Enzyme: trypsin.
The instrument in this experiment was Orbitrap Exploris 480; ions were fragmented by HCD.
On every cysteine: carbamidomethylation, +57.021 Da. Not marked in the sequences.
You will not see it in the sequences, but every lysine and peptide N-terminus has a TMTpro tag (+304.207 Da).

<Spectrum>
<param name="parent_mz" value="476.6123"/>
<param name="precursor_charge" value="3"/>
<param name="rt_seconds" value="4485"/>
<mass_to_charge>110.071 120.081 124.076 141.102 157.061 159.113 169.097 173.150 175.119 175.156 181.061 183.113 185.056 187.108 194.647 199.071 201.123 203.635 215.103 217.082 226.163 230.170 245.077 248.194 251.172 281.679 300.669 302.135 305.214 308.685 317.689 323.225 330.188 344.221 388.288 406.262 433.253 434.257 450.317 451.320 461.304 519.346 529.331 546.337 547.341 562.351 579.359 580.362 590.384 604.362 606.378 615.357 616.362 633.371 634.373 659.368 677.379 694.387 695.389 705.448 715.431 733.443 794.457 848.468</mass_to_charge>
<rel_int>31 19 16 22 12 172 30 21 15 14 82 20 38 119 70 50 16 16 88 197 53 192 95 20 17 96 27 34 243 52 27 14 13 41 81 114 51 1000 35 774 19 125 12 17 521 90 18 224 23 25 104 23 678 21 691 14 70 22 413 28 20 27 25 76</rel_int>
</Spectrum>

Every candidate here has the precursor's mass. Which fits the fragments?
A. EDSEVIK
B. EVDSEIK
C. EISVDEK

Candidate C.

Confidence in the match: 99%
What each peak is:
451.320  y1
226.163  y1²⁺
580.362  y2
695.389  y3
794.457  y4
434.257  b1
547.341  b2
634.373  b3
733.443  b4
848.468  b5
562.351  y2-H2O
281.679  y2-H2O²⁺
677.379  y3-H2O
529.331  b2-H2O
616.362  b3-H2O
715.431  b4-H2O
406.262  a1
519.346  a2
606.378  a3
705.448  a4
159.113  int SV-CO
169.097  int SV-H2O
183.113  int IS-H2O
187.108  int SV
201.123  int IS
215.103  int VD
217.082  int DE-CO
245.077  int DE
302.135  int SVD
305.214  cleaved tag